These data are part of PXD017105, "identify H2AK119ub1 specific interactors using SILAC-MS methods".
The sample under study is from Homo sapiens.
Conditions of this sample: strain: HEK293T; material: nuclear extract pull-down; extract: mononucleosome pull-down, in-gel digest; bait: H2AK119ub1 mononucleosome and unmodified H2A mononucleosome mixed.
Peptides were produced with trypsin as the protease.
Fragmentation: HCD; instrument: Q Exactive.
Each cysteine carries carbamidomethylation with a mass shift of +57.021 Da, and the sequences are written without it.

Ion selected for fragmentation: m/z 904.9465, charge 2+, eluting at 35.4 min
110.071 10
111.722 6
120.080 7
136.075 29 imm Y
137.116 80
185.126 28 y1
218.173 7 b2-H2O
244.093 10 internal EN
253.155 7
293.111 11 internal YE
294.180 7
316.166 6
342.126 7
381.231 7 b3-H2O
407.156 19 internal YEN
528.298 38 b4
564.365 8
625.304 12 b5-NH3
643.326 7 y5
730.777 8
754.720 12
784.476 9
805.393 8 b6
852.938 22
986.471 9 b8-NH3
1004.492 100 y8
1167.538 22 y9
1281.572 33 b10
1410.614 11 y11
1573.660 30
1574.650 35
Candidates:
1. K(+8)VYENYPTYDLTER(+10) (confidence 99%)
Chemical formula: C69[13C]12H119N13[15N]6O27
Share of listed intensity explained: 58%
Backbone bonds with an ion: 7 of 13
Protein: Protein DEK (DEK, P35659)